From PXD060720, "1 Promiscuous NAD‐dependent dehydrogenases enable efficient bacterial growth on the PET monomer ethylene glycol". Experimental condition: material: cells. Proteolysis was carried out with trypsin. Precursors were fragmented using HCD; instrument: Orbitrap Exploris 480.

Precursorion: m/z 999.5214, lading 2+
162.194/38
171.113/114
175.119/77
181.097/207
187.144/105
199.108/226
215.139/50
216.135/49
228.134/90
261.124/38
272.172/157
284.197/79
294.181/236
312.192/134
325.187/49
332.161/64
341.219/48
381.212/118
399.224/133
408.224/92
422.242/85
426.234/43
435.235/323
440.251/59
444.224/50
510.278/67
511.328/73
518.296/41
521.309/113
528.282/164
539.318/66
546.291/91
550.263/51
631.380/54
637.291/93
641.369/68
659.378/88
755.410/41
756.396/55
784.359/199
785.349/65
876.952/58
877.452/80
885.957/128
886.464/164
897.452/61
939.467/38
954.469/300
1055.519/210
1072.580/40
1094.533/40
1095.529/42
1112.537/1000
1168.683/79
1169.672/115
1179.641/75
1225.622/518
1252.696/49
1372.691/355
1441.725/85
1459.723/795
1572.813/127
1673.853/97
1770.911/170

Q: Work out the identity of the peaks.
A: 175.119 is y1 +R | 272.172 is y2 +P | 435.235 is y3 +Y | 550.263 is y4 +D | 637.291 is y5 +S | 784.359 is y6 +F | 897.452 is y7 +I | 954.469 is y8 +G | 1055.519 is y9 +T | 1112.537 is y10 +G | 1225.622 is y11 +L | 1372.691 is y12 +F | 1459.723 is y13 +S | 1572.813 is y14 +I | 1673.853 is y15 +T | 1770.911 is y16 +P | 885.957 is y16++ | 228.134 is b3 +AGV | 325.187 is b4 +P | 426.234 is b5 +T | 539.318 is b6 +I | 1094.533 is y10-H2O | 1441.725 is y13-H2O | 876.952 is y16-H2O++ | 877.452 is y16-NH3++ | 408.224 is b5-H2O | 521.309 is b6-H2O | 755.410 is b8-H2O | 171.113 is int. LG | 181.097 is int. PT-H2O | 187.144 is int. TI-CO | 199.108 is int. PT | 215.139 is int. TI | 261.124 is int. YP | 294.181 is int. PTI-H2O | 312.192 is int. PTI | 399.224 is int. PTIS | 546.291 is int. PTISF | 659.378 is int. PTISFL | 886.464 is y16++ isotope | 1095.529 is y10-H2O isotope

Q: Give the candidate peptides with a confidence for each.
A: AGVPTISFLGTGIFSDYPR
Match probability: 99%
Close rivals: -

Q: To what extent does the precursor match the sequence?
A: Error +1.2 ppm vs. calculated m/z 999.5202.